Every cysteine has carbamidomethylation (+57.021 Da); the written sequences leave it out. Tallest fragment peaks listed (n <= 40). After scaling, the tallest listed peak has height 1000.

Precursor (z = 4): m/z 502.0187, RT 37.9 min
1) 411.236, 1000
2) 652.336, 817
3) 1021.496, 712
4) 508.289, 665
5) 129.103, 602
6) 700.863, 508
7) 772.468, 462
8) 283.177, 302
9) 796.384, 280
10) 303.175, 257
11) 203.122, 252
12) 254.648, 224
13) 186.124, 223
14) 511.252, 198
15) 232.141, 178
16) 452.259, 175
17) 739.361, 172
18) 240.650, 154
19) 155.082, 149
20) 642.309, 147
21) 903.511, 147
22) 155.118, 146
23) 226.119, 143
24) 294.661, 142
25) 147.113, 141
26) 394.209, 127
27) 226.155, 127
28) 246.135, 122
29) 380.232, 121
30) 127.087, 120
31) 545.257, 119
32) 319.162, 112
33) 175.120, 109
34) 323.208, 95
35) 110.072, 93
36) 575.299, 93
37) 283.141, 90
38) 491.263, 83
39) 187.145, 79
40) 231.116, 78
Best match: KPQGPPPPGKPQGPPPQ(+0.98)GDK - very strong, 99%
PTMs: deamidation on Q17
Calculated mass: 2004.0429 Da
Precursor mass error: +1.4 ppm
Explained intensity: 80%
Bond coverage: 13 of 19
Observed mass: 2004.046 Da
Residues whose order the peaks leave open: K1-P2, Q3-G4, P8-G9, P11-Q12, P16-Q17, G18-D19
What each peak is: int GP-CO at 127.087, y1-H2O at 129.103, y1 at 147.113, int GP at 155.082, int GK at 186.124, int PQ at 226.119, b2 at 226.155, b5-NH3^2 at 246.135, b5^2 at 254.648, int PQG at 283.141, int PGK at 283.177, b6-NH3^2 at 294.661, b6^2 at 303.175, y3 at 319.162, int PPGK at 380.232, b4-NH3 at 394.209, b4 at 411.236, b5-NH3 at 491.263, b5 at 508.289, y10^2 at 511.252, y5 at 545.257, y11^2 at 575.299, y6 at 642.309, y13^2 at 652.336, y14^2 at 700.863, y7 at 739.361, y8 at 796.384, y10 at 1021.496

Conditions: Organism: Homo sapiens. Dissociation method: HCD.